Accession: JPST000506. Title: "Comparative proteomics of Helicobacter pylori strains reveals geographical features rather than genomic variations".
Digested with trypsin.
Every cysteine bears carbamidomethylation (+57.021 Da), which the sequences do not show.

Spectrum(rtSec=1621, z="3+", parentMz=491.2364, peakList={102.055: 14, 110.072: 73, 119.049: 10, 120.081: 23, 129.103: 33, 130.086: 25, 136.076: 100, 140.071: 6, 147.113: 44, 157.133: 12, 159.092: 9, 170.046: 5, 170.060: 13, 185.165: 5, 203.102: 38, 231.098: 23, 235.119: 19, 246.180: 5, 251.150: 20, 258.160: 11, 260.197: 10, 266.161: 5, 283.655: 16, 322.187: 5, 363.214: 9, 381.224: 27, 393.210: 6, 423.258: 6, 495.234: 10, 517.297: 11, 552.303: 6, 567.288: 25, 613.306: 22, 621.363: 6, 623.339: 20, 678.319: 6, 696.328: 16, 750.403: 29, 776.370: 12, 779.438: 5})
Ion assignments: 147.11 (y1 +K), 381.22 (y3 +PH), 567.29 (y5 +GE), 696.33 (y6 +E), 251.15 (b2 +LH), 322.19 (b3 +A), 613.31 (b6 +SFG), 776.37 (b7 +Y), 129.10 (y1-H2O), 130.09 (y1-NH3), 266.16 (y2-H2O), 363.21 (y3-H2O), 678.32 (y6-H2O), 235.12 (internal PH), 102.06 (imm. E), 110.07 (imm. H), 120.08 (imm. F), 136.08 (imm. Y)
Match: LHASFGYEGEPHK - 99%
Calculated mass: 1470.6892 Da; Share of listed intensity explained: 65%; Bond coverage: 7 of 12; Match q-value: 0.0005; Protein match: Chaperone protein DnaJ (dnaJ, O25890); Taxon: Helicobacter pylori; Observed mass: 1470.687 Da; Order not shown by the fragments: L1-H2, S4-G6, G9-E10, P11-H12